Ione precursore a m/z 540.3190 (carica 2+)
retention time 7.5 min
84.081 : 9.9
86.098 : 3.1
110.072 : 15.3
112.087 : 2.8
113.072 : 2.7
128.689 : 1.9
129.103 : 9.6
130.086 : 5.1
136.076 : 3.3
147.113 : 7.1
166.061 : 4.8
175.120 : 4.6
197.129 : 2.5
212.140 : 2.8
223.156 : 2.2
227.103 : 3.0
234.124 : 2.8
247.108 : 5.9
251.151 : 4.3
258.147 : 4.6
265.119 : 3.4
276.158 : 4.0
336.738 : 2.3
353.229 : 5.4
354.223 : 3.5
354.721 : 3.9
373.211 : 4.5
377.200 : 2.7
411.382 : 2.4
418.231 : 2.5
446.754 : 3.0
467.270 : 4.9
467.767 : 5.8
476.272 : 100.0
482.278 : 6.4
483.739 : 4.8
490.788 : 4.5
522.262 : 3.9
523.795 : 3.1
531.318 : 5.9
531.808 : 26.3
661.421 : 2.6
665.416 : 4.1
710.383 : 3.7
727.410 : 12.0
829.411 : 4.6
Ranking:
1. VPRPTRPEK, probability 99%
PTMs: none
Chemical formula: C47H82N16O13
Intensity explained: 37%
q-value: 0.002
Observed mass: 1078.623 Da
Fragment assignments: y(1) 147.113, y(2) 276.158, y(3) 373.211, y(6) 727.410, y(8)++ 490.788, b(2) 197.129, b(3) 353.229, b(6)++ 354.223, b(8)++ 467.270, y(1)-H2O 129.103, y(1)-NH3 130.086, y(2)-H2O 258.147, y(6)-NH3 710.383, y(8)-NH3++ 482.278, parent-H2O++ 531.318, parent-NH3++ 531.808, K-NH3 immonium 84.081, R-NH3 immonium 112.087

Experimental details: The enzyme used for digestion was trypsin. Fragmentation type: HCD.